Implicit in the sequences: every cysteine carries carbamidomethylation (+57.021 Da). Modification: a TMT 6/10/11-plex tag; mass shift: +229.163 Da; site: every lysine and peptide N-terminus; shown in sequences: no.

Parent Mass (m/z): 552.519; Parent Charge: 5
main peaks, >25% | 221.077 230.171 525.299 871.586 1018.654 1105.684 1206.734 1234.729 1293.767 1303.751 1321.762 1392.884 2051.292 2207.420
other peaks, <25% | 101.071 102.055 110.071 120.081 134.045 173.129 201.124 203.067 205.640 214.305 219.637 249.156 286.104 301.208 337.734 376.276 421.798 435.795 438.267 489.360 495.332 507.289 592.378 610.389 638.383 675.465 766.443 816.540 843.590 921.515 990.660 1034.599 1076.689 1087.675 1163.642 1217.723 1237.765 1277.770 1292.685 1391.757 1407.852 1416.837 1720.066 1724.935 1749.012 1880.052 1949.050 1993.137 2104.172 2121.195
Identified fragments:
| m/z | ion |
|---|---|
| 101.071 | Imm-Q |
| 102.055 | Imm-E |
| 110.071 | Imm-H |
| 219.637 | b2++ |
| 230.171 | cleaved tag |
| 301.208 | b1 |
| 438.267 | b2 |
| 507.289 | b3-H2O |
| 525.299 | b3 |
| 610.389 | a4 |
| 638.383 | b4 |
| 766.443 | b5 |
| 921.515 | y6 |
| 1034.599 | y7 |
| 1163.642 | y8 |
| 1292.685 | y9 |
| 1391.757 | y10 |
| 1749.012 | y11 |
| 1880.052 | y12 |
| 1993.137 | y13 |
| 2104.172 | y14-NH3 |
| 2121.195 | y14 |
Call: AHSIQIMKVEEIAASKCR
Assignment confidence: 0.99
Mods: only the fixed ones
Monoisotopic mass: 2757.5602 Da
Explained intensity: 24%
Cleavages seen: 12 of 17
Taxon: Homo sapiens

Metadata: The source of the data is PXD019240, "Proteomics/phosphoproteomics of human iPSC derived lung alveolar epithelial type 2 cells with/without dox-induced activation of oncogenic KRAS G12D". The biological material was derived from Homo sapiens. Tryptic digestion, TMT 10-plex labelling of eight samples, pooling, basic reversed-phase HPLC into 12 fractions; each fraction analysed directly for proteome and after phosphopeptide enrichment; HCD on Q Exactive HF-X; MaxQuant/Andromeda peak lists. Recorded for this sample: strain: iPSC line with NKX2-1 GFP and SFTPC tdTomato reporters; material: iPSC-derived alveolar epithelial type 2 cells; genotype: doxycycline-inducible KRAS G12D in AAVS1; extract: whole proteome; tmt mix: doxycycline vs vehicle. Proteins were proteolysed with trypsin. Spectrometer: Q Exactive HF-X. Where isotope peaks gave a fragment's charge, it was converted to its singly charged m/z.